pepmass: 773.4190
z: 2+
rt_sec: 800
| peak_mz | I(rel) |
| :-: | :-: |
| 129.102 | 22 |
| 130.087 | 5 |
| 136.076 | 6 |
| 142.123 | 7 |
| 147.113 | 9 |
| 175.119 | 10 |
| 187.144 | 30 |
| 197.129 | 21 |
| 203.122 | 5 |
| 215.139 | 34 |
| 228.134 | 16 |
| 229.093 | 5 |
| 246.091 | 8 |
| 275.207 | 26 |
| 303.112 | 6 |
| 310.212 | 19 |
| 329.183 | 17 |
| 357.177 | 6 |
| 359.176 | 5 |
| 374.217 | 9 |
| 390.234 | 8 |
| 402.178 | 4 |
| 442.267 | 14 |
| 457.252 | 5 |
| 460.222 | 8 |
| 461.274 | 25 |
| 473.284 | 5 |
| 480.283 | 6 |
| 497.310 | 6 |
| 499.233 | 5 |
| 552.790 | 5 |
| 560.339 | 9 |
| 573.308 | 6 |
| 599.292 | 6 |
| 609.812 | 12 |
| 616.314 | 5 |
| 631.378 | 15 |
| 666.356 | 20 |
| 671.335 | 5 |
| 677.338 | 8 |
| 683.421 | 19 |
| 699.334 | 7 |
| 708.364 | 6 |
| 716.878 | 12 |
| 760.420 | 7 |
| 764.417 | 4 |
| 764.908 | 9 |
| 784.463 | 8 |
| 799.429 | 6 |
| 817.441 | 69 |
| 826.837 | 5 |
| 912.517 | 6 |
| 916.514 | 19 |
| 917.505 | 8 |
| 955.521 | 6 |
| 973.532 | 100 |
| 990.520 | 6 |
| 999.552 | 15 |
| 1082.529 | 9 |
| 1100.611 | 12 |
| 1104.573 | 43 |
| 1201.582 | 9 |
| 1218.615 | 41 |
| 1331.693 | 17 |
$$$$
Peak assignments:
- y1 +K, 147.11
- y2 +K, 275.21
- y3 +D, 390.23
- y4 +A, 461.27
- y5 +V, 560.34
- y6 +A, 631.38
- y7 +E, 760.42
- y8 +G, 817.44
- y9 +V, 916.51
- y10 +G, 973.53
- y11 +M, 1104.57
- y11++, 552.79
- y12 +N, 1218.62
- y12++, 609.81
- y13 +L, 1331.69
- y13++, 666.36
- y14++ +T, 716.88
- b2 +IT, 215.14
- b4 +LN, 442.27
- b5 +M, 573.31
- y1-H2O, 129.10
- y1-NH3, 130.09
- y8-H2O, 799.43
- y10-H2O, 955.52
- y12-NH3, 1201.58
- y14-NH3++, 708.36
- b2-H2O, 197.13
- b3-H2O, 310.21
- a2, 187.14
- prec-H2O++, 764.42
- prec-NH3++, 764.91
- LN internal, 228.13
- NM internal, 246.09
- NMG internal, 303.11
- TLN internal, 329.18
- VGEA internal, 357.18
- LNM internal, 359.18
- NMGV internal, 402.18
- TLNM internal, 460.22
Best match: ITLNMGVGEAVADKK
ID confidence: 0.99
Elemental formula: C66H116N18O22S | Monoisotopic mass: 1544.8232 Da | Explained intensity: 79% | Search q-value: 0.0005 | Observed mass: 1544.823 Da

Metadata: Cells grown in liquid culture; proteins loaded on SP3 beads, reduced, alkylated and trypsin-digested; peptides analysed by shotgun LC-MS/MS on a Q Exactive HF. The sample: organism: unclassified Chromatiaceae bacterium; strain: isolate SS13; material: cells. The peptides come from proteins digested with trypsin. Instrument = Q Exactive HF.